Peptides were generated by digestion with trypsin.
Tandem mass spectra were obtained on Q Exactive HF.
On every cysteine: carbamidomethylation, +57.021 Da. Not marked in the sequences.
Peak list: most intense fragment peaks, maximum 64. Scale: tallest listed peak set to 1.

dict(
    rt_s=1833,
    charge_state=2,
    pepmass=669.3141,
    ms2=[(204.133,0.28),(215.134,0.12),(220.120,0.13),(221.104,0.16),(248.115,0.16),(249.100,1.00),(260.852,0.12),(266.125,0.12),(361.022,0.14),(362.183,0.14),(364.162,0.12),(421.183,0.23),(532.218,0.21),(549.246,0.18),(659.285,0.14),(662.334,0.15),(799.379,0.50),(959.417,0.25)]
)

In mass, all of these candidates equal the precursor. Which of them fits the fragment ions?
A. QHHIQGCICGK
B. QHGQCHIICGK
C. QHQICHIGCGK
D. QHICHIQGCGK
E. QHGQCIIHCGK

D
How many b and y ions does each candidate match? 3 for A, 3 for B, 4 for C, 8 for D and 3 for E.

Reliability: 99%
Peak annotations: [(204.13, "y(2)+"), (248.12, "b(2)-H2O+"), (249.10, "b(2)-NH3+"), (266.13, "b(2)+"), (362.18, "b(3)-NH3+"), (364.16, "y(3)+"), (421.18, "y(4)+"), (532.22, "y(5)-NH3+"), (549.25, "y(5)+"), (662.33, "y(6)+"), (799.38, "y(7)+"), (959.42, "y(8)+")]